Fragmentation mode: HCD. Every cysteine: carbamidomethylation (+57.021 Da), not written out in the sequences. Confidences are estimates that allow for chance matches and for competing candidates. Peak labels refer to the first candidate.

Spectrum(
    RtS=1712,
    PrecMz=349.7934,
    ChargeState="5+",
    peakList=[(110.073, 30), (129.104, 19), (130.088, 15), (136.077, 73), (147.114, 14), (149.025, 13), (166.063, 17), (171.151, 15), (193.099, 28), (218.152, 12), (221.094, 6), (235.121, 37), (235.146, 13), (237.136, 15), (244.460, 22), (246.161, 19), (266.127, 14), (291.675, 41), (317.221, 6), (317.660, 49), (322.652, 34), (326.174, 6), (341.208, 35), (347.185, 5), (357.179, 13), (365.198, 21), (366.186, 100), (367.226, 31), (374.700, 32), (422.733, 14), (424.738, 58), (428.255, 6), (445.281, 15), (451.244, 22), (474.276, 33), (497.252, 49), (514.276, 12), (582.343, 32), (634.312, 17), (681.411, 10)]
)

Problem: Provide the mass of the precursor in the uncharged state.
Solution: M = (m/z − 1.00728) × 5 = 1743.931 Da.

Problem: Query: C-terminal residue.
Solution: K = lysine.

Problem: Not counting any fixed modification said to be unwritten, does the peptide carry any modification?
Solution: No, none to report.

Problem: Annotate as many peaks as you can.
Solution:
147.114 → y1
218.152 → y2
317.221 → y3
445.281 → y4
582.343 → y5
291.675 → y5²⁺
681.411 → y6
341.208 → y6²⁺
235.121 → b2
366.186 → b6²⁺
244.460 → b6³⁺
422.733 → b7²⁺
451.244 → b8²⁺
129.104 → y1-H2O
130.088 → y1-NH3
428.255 → y4-NH3
357.179 → b6-H2O²⁺
193.099 → int GY-CO
221.094 → int GY
237.136 → int VH
266.127 → int HQ
326.174 → int PDI
365.198 → int VHQ
497.252 → int QRPD
110.073 → Imm-H
136.077 → Imm-Y

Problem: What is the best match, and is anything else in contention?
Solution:
* PHQRPDIGYVHQVAK | 0.95

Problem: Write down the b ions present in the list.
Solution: b2, b6, b7 and b8.

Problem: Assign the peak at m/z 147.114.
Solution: The m/z 147.114 peak is y1, meaning the last residue (K), charge 1+.

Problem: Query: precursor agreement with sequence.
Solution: Error in ppm: +7.9 (calculated m/z 349.7907).

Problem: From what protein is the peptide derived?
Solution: Serine/threonine-protein kinase Nek6 (NEK6, Q9HC98), residues 290 to 304.